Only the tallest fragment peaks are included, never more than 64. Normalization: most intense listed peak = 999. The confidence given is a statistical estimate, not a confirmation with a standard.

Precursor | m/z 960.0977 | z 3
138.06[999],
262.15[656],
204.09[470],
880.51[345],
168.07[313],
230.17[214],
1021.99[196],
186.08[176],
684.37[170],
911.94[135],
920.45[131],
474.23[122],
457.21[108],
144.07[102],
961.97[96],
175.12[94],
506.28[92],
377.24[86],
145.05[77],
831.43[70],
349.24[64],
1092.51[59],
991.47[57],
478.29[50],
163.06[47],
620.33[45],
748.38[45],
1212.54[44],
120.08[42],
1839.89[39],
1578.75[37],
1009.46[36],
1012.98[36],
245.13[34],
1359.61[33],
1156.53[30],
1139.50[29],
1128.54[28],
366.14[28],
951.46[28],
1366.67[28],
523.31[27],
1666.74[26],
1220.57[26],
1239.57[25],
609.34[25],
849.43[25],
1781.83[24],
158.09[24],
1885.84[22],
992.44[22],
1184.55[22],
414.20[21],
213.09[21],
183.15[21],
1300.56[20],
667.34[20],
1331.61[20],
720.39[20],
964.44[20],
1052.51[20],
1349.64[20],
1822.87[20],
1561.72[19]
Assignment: (tmt)-FENQTC(cam)FPLPDSR plus an N-glycan near 1038 Da; its composition is open - 0.90
Observed mass: 2877.271 Da
Peaks accounted for: {"Imm-F": 120.08, "oxonium HexNAc fragment": 138.06, "oxonium HexNAc fragment": 144.07, "y1-NH3": 158.09, "oxonium HexNAc-2H2O": 168.07, "y1": 175.12, "oxonium HexNAc-H2O": 186.08, "oxonium HexNAc": 204.09, "int PD": 213.09, "whole tag": 230.17, "y2-NH3": 245.13, "y2": 262.15, "a1": 349.24, "oxonium HexHexNAc": 366.14, "b1": 377.24, "y4-NH3": 457.21, "y4": 474.23, "a2": 478.29, "b2": 506.28, "b3": 620.33, "y6-NH3": 667.34, "y6": 684.37, "a4": 720.39, "b4": 748.38, "y7": 831.43, "b5": 849.43, "Y0^2": 920.45, "y8": 991.47, "b6-NH3": 992.44, "b6": 1009.46, "Y1^2": 1021.99, "y9": 1092.51, "a7": 1128.54, "b7-NH3": 1139.50, "b7": 1156.53, "y10": 1220.57, "b9-NH3": 1349.64, "b9": 1366.67, "b11-NH3": 1561.72, "b11": 1578.75, "Y0": 1839.89}

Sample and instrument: Species: Mus musculus. Sample details: material: spinal cord, Triton X-100 insoluble fraction; extract: 0.5% Triton X-100 insoluble fraction. For digestion, trypsin was used. Spectra from Orbitrap Fusion Lumos.